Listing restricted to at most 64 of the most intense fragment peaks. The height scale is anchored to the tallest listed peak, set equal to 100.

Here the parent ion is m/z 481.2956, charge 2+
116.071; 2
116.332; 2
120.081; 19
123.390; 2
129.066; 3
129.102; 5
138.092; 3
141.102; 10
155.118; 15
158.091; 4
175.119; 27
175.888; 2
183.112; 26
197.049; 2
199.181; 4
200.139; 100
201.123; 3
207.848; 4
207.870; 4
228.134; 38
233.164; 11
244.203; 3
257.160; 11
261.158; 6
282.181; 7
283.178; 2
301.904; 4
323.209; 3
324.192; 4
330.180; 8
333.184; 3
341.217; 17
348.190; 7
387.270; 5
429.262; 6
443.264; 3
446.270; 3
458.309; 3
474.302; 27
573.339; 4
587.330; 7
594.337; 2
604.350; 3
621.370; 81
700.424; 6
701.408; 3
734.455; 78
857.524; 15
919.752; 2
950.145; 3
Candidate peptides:
#1 NLLFSIVR, probability 0.99
Formula: C45H76N12O11
Calculated monoisotopic mass: 960.5757 Da
Error: +1.0 ppm
Bonds covered: 5 of 7
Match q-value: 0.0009
Precursor neutral mass: 960.577 Da
Fragment annotation: 120.081 = immonium F, 158.091 = y1-NH3, 175.119 = y1, 183.112 = internal SI-H2O, 200.139 = a2, 201.123 = internal SI, 228.134 = b2, 233.164 = internal LF-CO, 257.160 = y2-NH3, 261.158 = internal LF, 323.209 = b3-H2O, 324.192 = b3-NH3, 330.180 = internal LFS-H2O, 341.217 = b3, 348.190 = internal LFS, 387.270 = y3, 474.302 = y4, 604.350 = y5-NH3, 621.370 = y5, 734.455 = y6

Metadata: Protease for the digest: trypsin. MS instrument: Q Exactive | fragmentation: HCD.